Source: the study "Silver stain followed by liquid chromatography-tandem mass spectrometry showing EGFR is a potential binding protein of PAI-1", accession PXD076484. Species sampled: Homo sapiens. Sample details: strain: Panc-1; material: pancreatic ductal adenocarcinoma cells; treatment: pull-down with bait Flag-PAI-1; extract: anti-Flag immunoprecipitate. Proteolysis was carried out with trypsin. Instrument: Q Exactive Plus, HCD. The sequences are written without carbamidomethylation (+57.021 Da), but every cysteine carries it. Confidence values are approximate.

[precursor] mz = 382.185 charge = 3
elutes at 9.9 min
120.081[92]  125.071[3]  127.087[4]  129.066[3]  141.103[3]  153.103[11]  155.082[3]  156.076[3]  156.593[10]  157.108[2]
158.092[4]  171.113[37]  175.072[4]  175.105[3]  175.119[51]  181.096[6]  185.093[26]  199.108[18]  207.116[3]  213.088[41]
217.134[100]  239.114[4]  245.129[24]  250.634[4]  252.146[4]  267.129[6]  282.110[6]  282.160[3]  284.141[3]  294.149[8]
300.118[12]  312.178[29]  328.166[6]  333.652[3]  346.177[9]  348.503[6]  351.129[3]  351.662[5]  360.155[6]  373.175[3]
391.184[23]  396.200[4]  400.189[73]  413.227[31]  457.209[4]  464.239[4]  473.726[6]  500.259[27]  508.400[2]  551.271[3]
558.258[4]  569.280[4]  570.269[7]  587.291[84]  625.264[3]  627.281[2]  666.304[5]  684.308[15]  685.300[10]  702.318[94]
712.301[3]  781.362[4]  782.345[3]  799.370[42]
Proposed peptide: TPFPDSSTHR
Reliability: firm
Could also be: none in contention
Modified residues: none | Formula: C49H73N15O17 | Calculated mass: 1143.5309 Da | Share of listed intensity explained: 92% | Bonds covered: 9 of 9 | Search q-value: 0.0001 | Protein match: Plasminogen activator inhibitor 1 (SERPINE1, P05121) | Position in protein: 200-209 | Precursor neutral mass: 1143.533 Da
Interpreted peaks:
immonium F: 120.08
y2^2+: 156.59
y1-18: 157.11
y1-17: 158.09
a2: 171.11
int. SS: 175.07
y1: 175.12
b2-18: 181.10
int. PD-28: 185.09
b2: 199.11
y3^2+: 207.12
int. PD: 213.09
int. PF-28: 217.13
int. TH: 239.11
int. PF: 245.13
y4^2+: 250.63
y7^3+: 267.13
int. PDS-18: 282.11
y5^2+: 294.15
int. PDS: 300.12
y2: 312.18
b3-18: 328.17
b3: 346.18
y9^3+: 348.50
y6^2+: 351.66
int. FPD: 360.16
y7-18^2+: 391.18
y3-17: 396.20
y7^2+: 400.19
y3: 413.23
int. PFPD: 457.21
y8^2+: 473.73
y4: 500.26
b5: 558.26
y5-18: 569.28
y5-17: 570.27
y5: 587.29
b6-18: 627.28
y6-18: 684.31
y6: 702.32
y7-18: 781.36
y7-17: 782.35
y7: 799.37